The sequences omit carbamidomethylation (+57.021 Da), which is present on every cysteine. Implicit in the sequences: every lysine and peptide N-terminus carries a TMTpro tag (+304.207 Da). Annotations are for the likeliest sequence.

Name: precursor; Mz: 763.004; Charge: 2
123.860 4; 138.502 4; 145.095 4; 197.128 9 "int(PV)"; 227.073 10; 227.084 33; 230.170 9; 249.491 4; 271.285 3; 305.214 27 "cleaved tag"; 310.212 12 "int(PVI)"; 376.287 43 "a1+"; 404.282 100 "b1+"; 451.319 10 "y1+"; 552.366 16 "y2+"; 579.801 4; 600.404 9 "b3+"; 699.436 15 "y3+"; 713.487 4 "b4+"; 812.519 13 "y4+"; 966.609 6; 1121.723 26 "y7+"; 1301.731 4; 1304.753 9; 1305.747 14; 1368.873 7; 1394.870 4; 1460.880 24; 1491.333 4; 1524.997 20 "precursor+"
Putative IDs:
1. VPVILFTK (99%)
PTMs: only the fixed ones; Molecular formula: C62[13C]14H127N11[15N]4O16; Calculated mass: 1523.9936 Da; Share of listed intensity explained: 67%; Neutral mass: 1523.993 Da

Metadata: Enzyme: trypsin. Measured on Orbitrap Exploris 480. Note that fragments of known charge are reported as if singly charged.